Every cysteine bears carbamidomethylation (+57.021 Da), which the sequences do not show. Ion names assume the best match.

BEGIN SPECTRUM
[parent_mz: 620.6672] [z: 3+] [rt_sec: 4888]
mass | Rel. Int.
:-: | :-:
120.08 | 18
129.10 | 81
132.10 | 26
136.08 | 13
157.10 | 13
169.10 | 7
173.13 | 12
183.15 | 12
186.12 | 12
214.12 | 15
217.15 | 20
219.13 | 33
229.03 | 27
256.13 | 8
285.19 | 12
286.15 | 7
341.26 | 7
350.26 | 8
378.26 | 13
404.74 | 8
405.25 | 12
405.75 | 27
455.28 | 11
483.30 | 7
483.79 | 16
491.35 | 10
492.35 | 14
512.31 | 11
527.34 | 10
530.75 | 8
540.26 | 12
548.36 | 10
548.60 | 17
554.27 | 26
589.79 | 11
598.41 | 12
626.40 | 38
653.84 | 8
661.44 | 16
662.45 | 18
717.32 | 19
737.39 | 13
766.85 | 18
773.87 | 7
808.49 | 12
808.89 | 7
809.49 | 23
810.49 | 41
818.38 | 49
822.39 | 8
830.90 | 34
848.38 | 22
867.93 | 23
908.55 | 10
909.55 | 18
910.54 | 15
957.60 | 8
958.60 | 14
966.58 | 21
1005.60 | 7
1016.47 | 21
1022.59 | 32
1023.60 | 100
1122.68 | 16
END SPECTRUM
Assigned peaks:
b7+: 810.49
b5+: 626.40
y2+: 219.13
b7++: 405.75
y1+: 132.10
imm(F): 120.08
b13++: 737.39
a5+: 598.41
b4+: 527.34
b3+: 341.26
Peptide: KLVWVPSDKSGFEPASL
Probability: 0.90
Molecular formula: C87H134N20O25 | Calculated mass: 1858.9829 Da | Precursor mass error: -1.7 ppm | Explained intensity: 19% | Bond coverage: 7 of 16 | Stretches of unproven order: K1-V3, P6-S7, D8-E13, P14-A15

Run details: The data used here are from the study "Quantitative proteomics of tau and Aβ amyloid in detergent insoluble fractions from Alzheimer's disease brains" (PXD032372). Origin (species): Homo sapiens. Sample conditions: material: frontal cortex; clinical group: Alzheimer's disease. The digestion used Lys-N. Recorded with HCD fragmentation (instrument: Orbitrap Eclipse).